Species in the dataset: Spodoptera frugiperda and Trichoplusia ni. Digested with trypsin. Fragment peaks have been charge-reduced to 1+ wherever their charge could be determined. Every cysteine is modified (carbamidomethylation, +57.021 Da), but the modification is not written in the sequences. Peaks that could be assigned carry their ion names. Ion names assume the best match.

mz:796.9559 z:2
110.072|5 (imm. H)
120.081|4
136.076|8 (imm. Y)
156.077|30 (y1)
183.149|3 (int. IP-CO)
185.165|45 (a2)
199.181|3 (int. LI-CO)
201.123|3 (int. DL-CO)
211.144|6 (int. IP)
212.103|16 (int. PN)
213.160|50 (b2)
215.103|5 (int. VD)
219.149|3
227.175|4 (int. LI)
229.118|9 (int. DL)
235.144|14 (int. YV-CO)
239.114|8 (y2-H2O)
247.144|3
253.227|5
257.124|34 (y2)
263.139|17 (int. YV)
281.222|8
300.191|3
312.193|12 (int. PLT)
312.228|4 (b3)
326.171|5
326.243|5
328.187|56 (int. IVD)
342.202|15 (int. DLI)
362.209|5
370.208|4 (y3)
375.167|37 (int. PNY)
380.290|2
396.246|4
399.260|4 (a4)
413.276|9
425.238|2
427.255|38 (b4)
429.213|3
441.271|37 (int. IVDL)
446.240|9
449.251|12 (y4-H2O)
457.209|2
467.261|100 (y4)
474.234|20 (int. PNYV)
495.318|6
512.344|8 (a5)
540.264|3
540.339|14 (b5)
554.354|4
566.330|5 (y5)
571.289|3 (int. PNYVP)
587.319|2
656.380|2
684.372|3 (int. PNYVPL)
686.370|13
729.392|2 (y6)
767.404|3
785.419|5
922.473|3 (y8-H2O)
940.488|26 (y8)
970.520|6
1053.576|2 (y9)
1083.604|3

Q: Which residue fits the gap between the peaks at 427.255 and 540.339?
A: Delta = 113.084; match: leucine or isoleucine (L/I) (residue mass 113.084).

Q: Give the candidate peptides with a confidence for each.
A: VIVDLIPNYVPLTH (confidence 99%)

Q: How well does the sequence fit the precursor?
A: Against the calculated m/z of 796.9560, the error is -0.1 ppm.

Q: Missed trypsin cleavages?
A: None were missed.